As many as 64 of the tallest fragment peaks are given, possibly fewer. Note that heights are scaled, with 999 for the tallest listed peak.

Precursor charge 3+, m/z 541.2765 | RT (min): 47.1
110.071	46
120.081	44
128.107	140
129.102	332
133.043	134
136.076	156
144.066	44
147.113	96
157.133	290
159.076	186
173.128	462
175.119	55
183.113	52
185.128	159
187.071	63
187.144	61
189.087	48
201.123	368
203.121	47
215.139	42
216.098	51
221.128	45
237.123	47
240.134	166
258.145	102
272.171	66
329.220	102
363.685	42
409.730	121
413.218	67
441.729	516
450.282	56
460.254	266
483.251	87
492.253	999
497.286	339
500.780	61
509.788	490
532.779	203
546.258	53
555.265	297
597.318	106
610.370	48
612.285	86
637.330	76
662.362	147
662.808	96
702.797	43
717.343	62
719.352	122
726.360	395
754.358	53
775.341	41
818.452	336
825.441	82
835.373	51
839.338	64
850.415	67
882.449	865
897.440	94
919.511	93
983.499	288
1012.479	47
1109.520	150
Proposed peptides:
#1 ALLTNPDGSYTDRAK	0.99
PTMs: none
Elemental formula: C69H112N20O25
Calculated mass: 1620.8107 Da
Error: -1.9 ppm
Explained intensity: 22%
Bonds covered: 6 of 14
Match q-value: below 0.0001
Fragment annotation: y(1)-18 = 129.102 | imm(Y) = 136.076 | y(1) = 147.113 | a(2) = 157.133 | b(2) = 185.128 | y(2)-17 = 201.123 | y(10)-18(2+) = 546.258 | y(10)(2+) = 555.265 | y(11)(2+) = 612.285 | y(12)(2+) = 662.808 | y(13)(2+) = 719.352 | y(8) = 897.440 | y(10) = 1109.520

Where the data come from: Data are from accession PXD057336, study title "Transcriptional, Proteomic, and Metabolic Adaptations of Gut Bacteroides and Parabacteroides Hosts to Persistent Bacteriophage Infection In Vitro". Proteolytic enzyme: trypsin. Mass spectrometer Orbitrap Exploris 480, fragmentation HCD.